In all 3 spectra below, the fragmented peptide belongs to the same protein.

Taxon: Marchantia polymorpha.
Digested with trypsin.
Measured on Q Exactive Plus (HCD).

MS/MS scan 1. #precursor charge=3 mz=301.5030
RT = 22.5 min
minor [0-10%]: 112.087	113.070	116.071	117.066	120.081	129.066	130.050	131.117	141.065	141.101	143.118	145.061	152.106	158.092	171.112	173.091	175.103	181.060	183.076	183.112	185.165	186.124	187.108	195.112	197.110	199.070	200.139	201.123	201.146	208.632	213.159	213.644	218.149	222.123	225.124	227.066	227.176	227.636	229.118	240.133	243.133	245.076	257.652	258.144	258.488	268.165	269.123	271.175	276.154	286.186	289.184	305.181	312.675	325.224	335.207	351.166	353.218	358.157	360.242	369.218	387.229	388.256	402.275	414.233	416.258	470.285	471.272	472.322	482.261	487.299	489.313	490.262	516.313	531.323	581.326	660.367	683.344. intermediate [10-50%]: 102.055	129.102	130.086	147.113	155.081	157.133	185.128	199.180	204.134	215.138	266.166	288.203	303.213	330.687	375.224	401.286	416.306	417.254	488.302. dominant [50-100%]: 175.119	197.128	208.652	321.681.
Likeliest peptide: ELEDLKR
ID confidence: confident
Fragment annotation: y(5)-H2O²⁺ 321.681, y(3)²⁺ 208.652, y(1) 175.119, y(2) 303.213, a(1) 102.055, y(4)²⁺ 266.166, y(5)²⁺ 330.687, a(2) 215.138, y(4) 531.323, b(2)-H2O 225.124, y(5) 660.367, y(6)²⁺ 387.229, b(2) 243.133, y(1)-NH3 158.092, imm R-NH3 112.087, y(3)-NH3²⁺ 200.139, y(6)³⁺ 258.488, y(2)-NH3 286.186, y(4)-NH3²⁺ 257.652, internal LED 358.157

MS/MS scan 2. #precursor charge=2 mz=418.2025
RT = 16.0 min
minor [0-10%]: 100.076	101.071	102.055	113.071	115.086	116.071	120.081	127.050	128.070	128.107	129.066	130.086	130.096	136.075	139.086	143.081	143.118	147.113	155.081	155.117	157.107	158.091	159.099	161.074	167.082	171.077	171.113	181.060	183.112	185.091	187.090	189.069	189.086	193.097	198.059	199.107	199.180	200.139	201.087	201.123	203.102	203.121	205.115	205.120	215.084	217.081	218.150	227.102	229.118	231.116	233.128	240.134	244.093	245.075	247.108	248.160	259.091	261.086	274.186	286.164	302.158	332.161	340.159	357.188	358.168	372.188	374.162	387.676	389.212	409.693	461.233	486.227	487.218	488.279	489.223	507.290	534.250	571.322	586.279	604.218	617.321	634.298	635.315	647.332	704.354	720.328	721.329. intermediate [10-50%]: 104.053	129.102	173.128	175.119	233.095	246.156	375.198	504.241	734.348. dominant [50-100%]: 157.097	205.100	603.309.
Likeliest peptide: TMVEEAR
ID confidence: confident
Fragment annotation: y(5) 603.309, a(2) 205.100, y(4) 504.241, b(2) 233.095, y(2) 246.156, y(1) 175.119, y(3) 375.198, imm M 104.053, y(6) 734.348, internal VE-CO 201.123, internal MV-CO 203.121, y(3)-NH3 358.168, imm E 102.055, internal VE 229.118, y(5)²⁺ 302.158, y(4)-NH3 487.218, y(5)-NH3 586.279, y(4)-H2O 486.227, p-NH3²⁺ 409.693, y(1)-NH3 158.091, internal MV 231.116, y(1)-H2O 157.107, internal EE 259.091, internal EA 201.087, y(3)-H2O 357.188, b(3) 332.161, b(2)-H2O 215.084

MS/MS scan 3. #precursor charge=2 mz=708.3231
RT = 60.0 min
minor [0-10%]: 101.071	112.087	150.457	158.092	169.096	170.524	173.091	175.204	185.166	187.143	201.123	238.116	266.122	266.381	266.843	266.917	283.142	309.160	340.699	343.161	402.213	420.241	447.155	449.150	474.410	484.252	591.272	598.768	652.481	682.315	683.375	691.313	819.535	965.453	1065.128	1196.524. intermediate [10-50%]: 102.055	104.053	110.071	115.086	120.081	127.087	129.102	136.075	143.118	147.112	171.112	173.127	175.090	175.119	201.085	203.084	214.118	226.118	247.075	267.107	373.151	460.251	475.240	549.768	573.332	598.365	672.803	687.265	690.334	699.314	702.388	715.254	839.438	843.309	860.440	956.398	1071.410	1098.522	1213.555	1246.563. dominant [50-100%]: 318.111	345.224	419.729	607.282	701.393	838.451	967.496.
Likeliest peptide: AMDMEHQIDGLR
ID confidence: confident
Fragment annotation: y(3) 345.224, y(7) 838.451, b(3) 318.111, y(6) 701.393, y(10)²⁺ 607.282, y(7)²⁺ 419.729, y(8) 967.496, a(2) 175.090, y(10) 1213.555, y(5) 573.332, y(1) 175.119, y(11)²⁺ 672.803, y(9)²⁺ 549.768, imm H 110.071, y(4) 460.251, p-H2O²⁺ 699.314, internal GL 171.112, b(9) 1071.410, b(7) 843.309, imm M 104.053, b(6) 715.254, b(2) 203.084, internal GL-CO 143.118, internal MD 247.075, y(9) 1098.522, internal EH 267.107, b(8) 956.398, imm E 102.055, y(8)-H2O²⁺ 475.240, y(6)-H2O 683.375, imm Q 101.071, y(10)-NH3 1196.524, y(10)-NH3²⁺ 598.768, y(1)-NH3 158.092, imm R-NH3 112.087, internal HQ 266.122, y(8)²⁺ 484.252, b(4) 449.150

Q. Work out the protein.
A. Stomatal closure-related actin-binding protein 1 (AXG93_402s1170, A0A176WCP6).

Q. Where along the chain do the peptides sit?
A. TMVEEAR (165-171), ELEDLKR (206-212), AMDMEHQIDGLR (229-240).

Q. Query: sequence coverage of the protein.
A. The coverage comes to 26 of 487 residues, or 5%.